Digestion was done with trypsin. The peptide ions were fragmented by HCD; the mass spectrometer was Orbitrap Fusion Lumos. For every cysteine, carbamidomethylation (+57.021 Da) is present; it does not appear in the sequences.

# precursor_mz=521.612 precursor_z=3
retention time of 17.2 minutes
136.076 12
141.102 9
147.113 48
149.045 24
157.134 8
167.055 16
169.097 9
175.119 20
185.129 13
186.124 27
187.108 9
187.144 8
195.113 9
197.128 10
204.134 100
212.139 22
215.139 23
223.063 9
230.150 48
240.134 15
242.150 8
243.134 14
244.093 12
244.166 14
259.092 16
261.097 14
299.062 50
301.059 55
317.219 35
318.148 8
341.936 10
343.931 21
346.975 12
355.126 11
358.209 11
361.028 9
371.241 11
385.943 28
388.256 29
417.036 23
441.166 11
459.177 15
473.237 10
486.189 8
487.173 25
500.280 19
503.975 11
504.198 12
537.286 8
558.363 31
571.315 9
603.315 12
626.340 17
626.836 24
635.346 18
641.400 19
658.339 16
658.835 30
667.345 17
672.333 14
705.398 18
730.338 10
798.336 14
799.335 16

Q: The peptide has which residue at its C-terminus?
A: It is lysine (K).

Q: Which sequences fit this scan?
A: TKQDQEKM[Oxidation]GIALGK (0.99)

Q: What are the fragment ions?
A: 147.113 y1; 204.134 y2; 317.219 y3; 388.256 y4; 558.363 y6; 705.398 y7; 603.315 y11^2; 667.345 y12^2; 230.150 b2; 358.209 b3; 473.237 b4; 730.338 b6; 186.124 y2-H2O; 187.108 y2-NH3; 641.400 y7-CH4SO; 537.286 y10-NH3^2; 571.315 y11-CH4SO^2; 635.346 y12-CH4SO^2; 658.339 y12-H2O^2; 658.835 y12-NH3^2; 212.139 b2-H2O; 500.280 precursor-CH4SO^3; 242.150 int. GIA; 318.148 int. M[Oxidation]GI